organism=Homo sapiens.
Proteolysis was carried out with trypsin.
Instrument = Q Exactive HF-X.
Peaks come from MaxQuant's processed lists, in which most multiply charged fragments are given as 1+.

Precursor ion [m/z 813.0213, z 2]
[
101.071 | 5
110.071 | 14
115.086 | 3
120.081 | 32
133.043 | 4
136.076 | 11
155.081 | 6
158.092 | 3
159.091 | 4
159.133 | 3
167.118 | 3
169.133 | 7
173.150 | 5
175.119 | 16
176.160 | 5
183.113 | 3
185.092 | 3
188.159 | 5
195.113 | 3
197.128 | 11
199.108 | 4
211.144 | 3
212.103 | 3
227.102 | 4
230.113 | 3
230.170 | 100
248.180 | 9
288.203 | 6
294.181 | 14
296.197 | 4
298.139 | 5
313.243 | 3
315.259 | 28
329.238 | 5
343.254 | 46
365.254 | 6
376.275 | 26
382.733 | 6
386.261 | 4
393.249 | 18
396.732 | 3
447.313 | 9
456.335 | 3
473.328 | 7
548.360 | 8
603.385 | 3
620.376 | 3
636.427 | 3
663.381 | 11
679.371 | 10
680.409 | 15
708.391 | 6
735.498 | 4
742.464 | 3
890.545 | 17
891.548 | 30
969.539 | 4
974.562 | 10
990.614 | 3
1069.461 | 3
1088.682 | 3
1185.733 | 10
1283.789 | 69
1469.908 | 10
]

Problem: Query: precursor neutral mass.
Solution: With 1.00728 as the proton mass, (m/z − 1.00728) × 2 = 1624.028 Da.

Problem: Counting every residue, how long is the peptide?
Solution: It contains 13 residues.

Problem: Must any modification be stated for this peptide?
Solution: Yes; a TMT 6/10/11-plex tag on the N-terminus.

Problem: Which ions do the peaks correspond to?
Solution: 175.119 is y1 | 288.203 is y2 | 680.409 is y6 | 890.545 is y8 | 1088.682 is y10 | 1185.733 is y11 | 343.254 is b1 | 636.427 is b4 | 735.498 is b5 | 158.092 is y1-NH3 | 663.381 is y6-NH3 | 315.259 is a1 | 294.181 is int PPV | 296.197 is int PVV | 393.249 is int PPVV | 603.385 is int PPVVPL | 230.170 is whole tag

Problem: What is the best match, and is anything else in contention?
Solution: (+229.16)-LPPVVPLPPPTLR
How sure: 0.99

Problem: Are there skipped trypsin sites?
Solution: Missed cleavages: none.

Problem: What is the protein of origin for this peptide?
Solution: Unconventional myosin-XVIIIa (MYO18A, Q92614), residues 207 to 219.

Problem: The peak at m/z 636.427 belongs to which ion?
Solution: The peak at m/z 636.427 is the ion b4, which here means the first 4 residues (LPPV), charge 1+.

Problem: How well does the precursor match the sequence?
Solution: Taking 813.0212 as the calculated m/z, the error equals +0.1 ppm.